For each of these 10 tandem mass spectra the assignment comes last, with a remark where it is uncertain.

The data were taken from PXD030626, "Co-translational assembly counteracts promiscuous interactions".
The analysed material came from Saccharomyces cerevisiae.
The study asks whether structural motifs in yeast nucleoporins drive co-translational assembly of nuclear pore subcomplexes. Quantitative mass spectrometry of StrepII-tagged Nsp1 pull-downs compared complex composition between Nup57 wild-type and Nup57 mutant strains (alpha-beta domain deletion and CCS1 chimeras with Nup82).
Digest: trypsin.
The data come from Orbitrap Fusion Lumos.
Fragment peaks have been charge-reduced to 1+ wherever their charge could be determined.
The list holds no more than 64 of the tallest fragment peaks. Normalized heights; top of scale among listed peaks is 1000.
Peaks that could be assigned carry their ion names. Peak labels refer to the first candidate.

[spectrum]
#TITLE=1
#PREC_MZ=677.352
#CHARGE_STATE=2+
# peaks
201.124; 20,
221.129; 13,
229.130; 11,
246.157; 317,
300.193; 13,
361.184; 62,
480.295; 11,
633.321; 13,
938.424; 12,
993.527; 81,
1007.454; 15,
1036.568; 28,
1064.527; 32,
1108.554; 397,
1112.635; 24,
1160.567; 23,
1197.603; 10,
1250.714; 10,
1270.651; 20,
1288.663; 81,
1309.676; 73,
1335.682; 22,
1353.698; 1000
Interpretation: no peptide assigned

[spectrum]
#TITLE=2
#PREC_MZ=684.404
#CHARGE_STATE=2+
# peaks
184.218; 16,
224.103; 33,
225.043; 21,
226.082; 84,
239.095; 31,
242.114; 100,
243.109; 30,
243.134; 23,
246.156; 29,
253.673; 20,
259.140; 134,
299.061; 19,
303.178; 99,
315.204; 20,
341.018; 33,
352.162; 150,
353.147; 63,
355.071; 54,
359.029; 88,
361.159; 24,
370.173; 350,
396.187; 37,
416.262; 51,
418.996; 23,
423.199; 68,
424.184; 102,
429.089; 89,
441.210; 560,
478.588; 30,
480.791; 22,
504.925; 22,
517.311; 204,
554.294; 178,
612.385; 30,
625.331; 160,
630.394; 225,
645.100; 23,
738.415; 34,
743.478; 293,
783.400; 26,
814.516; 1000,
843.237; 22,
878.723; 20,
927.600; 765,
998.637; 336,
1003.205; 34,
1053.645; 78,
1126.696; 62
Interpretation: unidentified

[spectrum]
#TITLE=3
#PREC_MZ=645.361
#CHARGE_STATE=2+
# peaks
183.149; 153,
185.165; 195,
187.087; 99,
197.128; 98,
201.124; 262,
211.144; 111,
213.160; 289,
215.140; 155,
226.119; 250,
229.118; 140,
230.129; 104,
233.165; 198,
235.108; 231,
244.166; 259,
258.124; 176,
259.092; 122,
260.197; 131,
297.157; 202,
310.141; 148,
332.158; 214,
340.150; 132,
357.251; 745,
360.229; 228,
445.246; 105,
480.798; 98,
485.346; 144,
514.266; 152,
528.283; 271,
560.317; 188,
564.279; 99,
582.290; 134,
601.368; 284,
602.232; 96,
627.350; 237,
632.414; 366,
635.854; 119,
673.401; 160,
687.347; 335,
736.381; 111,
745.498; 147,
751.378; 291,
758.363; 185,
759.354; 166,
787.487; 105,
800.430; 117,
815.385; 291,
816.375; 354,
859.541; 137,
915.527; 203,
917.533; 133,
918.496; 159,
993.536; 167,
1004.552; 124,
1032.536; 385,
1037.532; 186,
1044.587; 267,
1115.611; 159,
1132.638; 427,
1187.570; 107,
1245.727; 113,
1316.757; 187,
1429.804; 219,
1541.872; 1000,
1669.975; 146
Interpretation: not identified

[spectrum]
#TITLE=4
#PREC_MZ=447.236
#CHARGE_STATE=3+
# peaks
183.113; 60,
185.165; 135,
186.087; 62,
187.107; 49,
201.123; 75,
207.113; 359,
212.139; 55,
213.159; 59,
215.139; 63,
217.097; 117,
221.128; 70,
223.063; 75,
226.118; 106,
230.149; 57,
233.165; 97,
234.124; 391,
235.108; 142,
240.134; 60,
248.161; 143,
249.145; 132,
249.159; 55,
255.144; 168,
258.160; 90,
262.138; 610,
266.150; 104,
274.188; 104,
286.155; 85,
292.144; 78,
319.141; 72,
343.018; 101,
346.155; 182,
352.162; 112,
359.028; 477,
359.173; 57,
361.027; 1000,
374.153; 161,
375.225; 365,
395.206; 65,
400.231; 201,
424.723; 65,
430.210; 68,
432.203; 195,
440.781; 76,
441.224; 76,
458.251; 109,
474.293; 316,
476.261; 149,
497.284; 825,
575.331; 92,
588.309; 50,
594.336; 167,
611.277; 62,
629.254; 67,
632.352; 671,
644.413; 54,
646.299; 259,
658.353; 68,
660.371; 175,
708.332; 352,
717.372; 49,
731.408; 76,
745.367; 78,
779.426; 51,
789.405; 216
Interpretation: none found

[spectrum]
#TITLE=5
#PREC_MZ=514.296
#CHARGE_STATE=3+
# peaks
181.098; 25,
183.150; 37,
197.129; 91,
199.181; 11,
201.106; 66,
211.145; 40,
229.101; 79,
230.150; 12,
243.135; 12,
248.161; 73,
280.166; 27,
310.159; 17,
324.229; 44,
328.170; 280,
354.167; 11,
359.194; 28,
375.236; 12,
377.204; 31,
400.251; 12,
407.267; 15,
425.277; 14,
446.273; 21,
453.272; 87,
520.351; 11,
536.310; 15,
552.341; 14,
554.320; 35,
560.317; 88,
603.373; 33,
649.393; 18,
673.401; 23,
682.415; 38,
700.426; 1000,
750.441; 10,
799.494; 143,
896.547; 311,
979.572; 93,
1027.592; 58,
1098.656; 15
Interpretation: no peptide assigned

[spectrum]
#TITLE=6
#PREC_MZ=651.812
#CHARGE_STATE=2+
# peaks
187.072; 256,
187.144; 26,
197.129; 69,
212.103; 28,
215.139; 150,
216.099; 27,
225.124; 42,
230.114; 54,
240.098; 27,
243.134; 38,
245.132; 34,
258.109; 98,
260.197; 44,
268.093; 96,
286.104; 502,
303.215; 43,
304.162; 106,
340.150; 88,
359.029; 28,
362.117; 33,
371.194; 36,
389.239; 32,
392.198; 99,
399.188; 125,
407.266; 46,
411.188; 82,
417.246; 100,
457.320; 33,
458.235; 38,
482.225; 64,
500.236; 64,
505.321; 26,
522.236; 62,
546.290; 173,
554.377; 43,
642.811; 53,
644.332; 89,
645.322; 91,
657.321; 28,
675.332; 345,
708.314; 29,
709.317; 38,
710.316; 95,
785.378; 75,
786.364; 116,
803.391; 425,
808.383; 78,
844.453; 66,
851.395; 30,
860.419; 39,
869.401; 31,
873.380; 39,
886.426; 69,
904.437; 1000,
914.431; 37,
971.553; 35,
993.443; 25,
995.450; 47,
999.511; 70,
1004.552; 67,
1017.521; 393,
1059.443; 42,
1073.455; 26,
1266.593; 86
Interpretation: no peptide assigned

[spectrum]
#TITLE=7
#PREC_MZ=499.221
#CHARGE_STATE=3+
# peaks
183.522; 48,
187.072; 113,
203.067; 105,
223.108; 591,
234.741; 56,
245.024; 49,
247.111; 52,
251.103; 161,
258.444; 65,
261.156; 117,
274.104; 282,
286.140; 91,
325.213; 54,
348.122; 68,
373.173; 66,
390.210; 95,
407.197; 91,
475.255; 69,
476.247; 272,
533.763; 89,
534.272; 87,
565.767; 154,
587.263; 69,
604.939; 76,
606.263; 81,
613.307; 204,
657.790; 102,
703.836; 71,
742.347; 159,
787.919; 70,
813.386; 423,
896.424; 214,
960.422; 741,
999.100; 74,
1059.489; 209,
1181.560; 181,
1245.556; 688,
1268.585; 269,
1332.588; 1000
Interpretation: unidentified

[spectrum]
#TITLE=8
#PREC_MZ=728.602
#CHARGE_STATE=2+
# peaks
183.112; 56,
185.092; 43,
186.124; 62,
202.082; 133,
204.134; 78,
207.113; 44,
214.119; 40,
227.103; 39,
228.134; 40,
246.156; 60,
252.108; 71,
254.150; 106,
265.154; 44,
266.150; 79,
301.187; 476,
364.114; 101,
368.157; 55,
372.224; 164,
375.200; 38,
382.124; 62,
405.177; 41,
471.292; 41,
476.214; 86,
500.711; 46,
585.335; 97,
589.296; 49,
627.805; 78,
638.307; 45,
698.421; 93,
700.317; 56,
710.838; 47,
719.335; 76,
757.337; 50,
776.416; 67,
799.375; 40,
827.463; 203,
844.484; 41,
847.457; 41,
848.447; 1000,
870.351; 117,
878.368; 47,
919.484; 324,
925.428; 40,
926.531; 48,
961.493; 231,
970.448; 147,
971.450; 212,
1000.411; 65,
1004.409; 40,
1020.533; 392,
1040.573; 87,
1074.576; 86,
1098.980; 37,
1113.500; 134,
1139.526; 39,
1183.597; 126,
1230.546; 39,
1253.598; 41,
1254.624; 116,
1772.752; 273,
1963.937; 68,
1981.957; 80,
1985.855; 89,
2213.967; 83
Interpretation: no peptide assigned

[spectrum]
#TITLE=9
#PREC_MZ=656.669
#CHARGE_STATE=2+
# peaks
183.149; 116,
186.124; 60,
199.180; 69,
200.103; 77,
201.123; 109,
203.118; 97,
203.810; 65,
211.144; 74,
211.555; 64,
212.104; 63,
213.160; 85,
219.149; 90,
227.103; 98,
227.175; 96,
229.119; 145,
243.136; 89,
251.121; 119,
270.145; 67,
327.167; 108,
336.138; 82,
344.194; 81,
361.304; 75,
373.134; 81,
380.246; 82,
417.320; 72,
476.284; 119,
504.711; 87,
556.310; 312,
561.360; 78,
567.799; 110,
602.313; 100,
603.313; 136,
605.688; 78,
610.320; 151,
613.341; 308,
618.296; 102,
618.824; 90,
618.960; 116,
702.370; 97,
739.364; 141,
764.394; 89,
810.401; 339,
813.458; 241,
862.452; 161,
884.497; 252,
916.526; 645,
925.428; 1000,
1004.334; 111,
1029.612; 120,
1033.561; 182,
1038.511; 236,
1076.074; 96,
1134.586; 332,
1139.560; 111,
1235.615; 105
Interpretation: unidentified

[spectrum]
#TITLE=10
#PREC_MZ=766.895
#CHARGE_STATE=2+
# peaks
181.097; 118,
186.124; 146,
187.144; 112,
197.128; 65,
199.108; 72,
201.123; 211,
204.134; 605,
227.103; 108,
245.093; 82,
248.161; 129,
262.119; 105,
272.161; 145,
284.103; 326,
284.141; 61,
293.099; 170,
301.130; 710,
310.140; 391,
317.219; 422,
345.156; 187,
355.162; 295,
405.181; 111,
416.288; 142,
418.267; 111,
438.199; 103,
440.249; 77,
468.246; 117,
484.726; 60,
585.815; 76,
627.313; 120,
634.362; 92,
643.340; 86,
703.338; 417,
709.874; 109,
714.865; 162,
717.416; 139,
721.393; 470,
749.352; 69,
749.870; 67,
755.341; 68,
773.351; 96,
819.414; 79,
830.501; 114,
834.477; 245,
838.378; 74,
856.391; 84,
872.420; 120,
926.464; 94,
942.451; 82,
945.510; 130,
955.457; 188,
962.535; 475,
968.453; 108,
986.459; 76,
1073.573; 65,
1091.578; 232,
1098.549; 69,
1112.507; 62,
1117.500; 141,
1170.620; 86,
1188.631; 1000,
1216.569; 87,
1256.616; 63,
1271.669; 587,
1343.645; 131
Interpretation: unknown